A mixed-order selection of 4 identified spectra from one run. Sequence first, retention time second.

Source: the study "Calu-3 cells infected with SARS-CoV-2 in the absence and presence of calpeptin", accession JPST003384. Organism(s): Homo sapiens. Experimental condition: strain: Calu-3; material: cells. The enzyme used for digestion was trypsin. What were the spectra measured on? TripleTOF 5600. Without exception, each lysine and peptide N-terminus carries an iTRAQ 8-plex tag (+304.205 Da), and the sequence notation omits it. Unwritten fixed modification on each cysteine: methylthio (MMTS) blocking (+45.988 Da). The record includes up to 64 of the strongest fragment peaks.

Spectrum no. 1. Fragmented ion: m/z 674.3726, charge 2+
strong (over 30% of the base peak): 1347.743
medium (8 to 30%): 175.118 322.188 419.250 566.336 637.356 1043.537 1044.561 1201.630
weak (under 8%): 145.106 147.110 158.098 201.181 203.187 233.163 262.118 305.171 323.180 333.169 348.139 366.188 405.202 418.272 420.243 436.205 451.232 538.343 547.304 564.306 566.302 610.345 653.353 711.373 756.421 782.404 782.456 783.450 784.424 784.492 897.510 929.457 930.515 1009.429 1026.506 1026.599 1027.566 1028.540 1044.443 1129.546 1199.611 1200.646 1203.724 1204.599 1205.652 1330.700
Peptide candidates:
* NFAFLEFR (very high)
Labelled peaks: 175.118 = y_1; 322.188 = y_2; 419.250 = b_1; 451.232 = y_3; 564.306 = y_4; 637.356 = b_3; 711.373 = y_5; 782.404 = y_6; 784.424 = b_4; 897.510 = b_5
tR = 51.8 min

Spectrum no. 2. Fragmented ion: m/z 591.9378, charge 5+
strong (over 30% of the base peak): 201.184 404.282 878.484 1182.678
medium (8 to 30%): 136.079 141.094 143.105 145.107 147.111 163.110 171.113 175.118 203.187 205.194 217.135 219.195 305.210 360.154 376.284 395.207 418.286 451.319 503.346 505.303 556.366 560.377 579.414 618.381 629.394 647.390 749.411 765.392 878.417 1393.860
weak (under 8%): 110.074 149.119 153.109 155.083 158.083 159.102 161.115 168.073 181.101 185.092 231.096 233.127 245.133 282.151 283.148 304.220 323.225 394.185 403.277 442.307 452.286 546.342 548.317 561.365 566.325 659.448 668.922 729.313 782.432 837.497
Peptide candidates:
* VVGSPFDPTTEQGPQIDKK (very high)
Labelled peaks: 305.210 = cleaved tag; 360.154 = int(PFD); 376.284 = a_1; 404.282 = b_1; 442.307 = y_2^2; 451.319 = y_1; 503.346 = b_2; 556.366 = y_4^2; 560.377 = b_3; 629.394 = b_4-H2O; 647.390 = b_4; 668.922 = y_6^2; 1393.860 = y_7
tR = 40.9 min

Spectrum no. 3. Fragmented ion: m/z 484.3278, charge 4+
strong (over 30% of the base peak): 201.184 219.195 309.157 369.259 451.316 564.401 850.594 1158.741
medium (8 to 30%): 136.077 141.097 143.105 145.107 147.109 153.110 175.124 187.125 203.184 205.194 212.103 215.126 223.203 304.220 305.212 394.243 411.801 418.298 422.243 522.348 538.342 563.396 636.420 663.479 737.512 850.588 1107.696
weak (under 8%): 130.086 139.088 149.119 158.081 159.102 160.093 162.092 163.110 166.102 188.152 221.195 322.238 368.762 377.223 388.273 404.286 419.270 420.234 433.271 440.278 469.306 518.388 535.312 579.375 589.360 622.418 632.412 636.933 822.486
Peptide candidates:
* KLPPNIVLK (very high)
Labelled peaks: 305.212 = cleaved tag; 309.157 = int(PPN); 369.259 = b_1^2; 451.316 = y_1; 564.401 = y_2; 636.420 = b_6^2; 737.512 = b_1; 850.594 = b_2; 1158.741 = b_5
tR = 39.6 min

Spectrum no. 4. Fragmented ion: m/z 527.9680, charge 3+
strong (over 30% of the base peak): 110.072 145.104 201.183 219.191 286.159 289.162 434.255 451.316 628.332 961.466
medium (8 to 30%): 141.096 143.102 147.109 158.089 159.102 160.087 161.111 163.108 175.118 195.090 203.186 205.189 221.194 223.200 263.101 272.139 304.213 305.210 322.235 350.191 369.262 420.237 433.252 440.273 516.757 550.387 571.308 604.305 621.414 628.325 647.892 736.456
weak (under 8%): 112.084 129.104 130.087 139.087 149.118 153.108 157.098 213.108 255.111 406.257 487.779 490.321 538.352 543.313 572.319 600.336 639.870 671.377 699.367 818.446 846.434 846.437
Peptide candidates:
* EHGAFDAVK (very high)
Labelled peaks: 110.072 = Imm-H; 263.101 = int(FD); 286.159 = b_2^2; 305.210 = cleaved tag; 350.191 = b_4^2; 406.257 = a_1; 433.252 = y_5-H2O^2; 434.255 = b_1; 451.316 = y_1; 516.757 = b_7^2; 543.313 = a_2; 550.387 = y_2; 571.308 = b_2; 600.336 = a_3; 621.414 = y_3; 628.332 = b_3; 671.377 = a_4; 699.367 = b_4; 736.456 = y_4; 818.446 = a_5; 846.437 = b_5; 961.466 = b_6
tR = 29.1 min